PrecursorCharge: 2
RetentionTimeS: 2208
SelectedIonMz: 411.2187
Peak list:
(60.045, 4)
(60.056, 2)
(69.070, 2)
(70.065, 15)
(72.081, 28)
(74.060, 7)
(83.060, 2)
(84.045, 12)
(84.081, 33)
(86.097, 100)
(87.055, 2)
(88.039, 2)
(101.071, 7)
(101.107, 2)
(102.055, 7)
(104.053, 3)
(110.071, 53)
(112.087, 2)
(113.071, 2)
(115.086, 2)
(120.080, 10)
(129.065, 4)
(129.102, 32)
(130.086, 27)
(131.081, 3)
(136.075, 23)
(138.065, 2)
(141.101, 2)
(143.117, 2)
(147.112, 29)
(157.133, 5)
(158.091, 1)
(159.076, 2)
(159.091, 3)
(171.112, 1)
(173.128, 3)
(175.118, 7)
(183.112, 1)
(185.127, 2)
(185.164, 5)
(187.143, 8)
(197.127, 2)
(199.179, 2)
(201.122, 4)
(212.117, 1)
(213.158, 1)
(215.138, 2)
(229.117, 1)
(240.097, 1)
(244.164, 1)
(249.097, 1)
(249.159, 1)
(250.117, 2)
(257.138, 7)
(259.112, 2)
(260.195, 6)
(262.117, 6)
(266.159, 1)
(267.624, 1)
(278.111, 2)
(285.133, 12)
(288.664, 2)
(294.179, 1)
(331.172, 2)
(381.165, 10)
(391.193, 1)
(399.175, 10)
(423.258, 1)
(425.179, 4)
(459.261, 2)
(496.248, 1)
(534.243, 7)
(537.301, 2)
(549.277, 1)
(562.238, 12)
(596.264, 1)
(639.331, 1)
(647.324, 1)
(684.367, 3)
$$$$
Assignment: FGGHYLK
Confidence in the match: medium
Precursor neutral mass: 820.423 Da
Peak annotations:
m/z 84.081: imm K-NH3
m/z 86.097: imm L/I
m/z 101.107: imm K
m/z 110.071: imm H
m/z 120.080: imm F
m/z 129.102: y1-H2O+
m/z 130.086: y1-NH3+
m/z 136.075: imm Y
m/z 147.112: y1+
m/z 260.195: y2+
m/z 262.117: b3+
m/z 381.165: b4-H2O+
m/z 399.175: b4+
m/z 423.258: y3+
m/z 534.243: a5+
m/z 562.238: b5+

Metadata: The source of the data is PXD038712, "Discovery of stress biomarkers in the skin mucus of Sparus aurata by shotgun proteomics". Sample origin: Sparus aurata. Sample details: material: skin mucus; treatment: hypoxia. Protein digestion was performed with trypsin. Acquisition was done on Q Exactive.